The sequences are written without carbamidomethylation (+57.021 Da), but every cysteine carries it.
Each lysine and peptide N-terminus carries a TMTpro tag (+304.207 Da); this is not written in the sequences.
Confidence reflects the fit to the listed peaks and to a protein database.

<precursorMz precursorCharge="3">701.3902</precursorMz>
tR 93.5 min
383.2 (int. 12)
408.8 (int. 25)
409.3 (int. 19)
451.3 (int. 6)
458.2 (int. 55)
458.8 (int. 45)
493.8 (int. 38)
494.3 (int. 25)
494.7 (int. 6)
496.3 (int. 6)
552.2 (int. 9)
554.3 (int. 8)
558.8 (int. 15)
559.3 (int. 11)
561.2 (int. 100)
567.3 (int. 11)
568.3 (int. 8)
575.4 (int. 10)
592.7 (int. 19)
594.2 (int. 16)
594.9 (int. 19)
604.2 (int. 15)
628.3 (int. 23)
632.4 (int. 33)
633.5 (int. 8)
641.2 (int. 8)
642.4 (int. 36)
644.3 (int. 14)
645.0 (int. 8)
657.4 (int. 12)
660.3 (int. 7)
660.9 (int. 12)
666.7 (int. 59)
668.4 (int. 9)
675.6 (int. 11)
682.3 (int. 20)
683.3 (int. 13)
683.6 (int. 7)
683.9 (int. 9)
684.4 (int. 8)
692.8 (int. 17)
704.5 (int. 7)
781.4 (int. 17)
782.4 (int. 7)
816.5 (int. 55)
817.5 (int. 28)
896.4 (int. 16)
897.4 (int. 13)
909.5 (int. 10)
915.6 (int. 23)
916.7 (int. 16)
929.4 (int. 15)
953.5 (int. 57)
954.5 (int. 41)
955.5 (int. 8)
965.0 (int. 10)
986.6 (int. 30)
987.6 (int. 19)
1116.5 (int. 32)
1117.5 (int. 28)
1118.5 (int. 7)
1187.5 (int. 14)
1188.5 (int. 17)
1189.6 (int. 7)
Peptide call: LVDAIVAYGDVDALHAR, probability 0.99
PTMs: only the fixed ones
Elemental formula: C88[13C]7H153N23[15N]2O28
Calculated monoisotopic mass: 2101.1492 Da
Explained intensity: 50%
Bonds covered: 12 of 16
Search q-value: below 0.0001
Protein match: Coenzyme F420-dependent N5,N10-methylene tetrahydromethanopterin reductase-related flavin-dependent oxidoreductase (KY5_5411, A0A291QFD6)
Position in protein: 252-268
Taxon: Streptomyces formicae
Neutral mass: 2101.149 Da
Order taken from the database: L1-D3, A4-I5, H15-A16
Fragment annotation: 953.5 [y9], 458.2 [b6^2], 816.5 [b5], 954.5 [y9+i], 493.8 [b7^2], 632.4 [b3], 1116.5 [y10], 986.6 [b7], 1117.5 [y10+i], 817.5 [b5+i], 915.6 [b6], 682.3 [y6], 987.6 [b7+i], 781.4 [y7], 896.4 [y8], 916.7 [b6+i], 594.2 [y11^2], 558.8 [y10^2], 644.3 [y12^2], 1187.5 [y11], 383.2 [y3], 567.3 [y5], 575.4 [b8^2], 965.0 [b16^2], 633.5 [b3+i], 782.4 [y7+i], 496.3 [y4]

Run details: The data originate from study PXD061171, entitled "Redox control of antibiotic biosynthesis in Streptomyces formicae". Taxonomy: Streptomyces formicae. For digestion, trypsin was used. These are CID spectra acquired on Orbitrap Eclipse. Fragment tolerance: 0.5 m/z.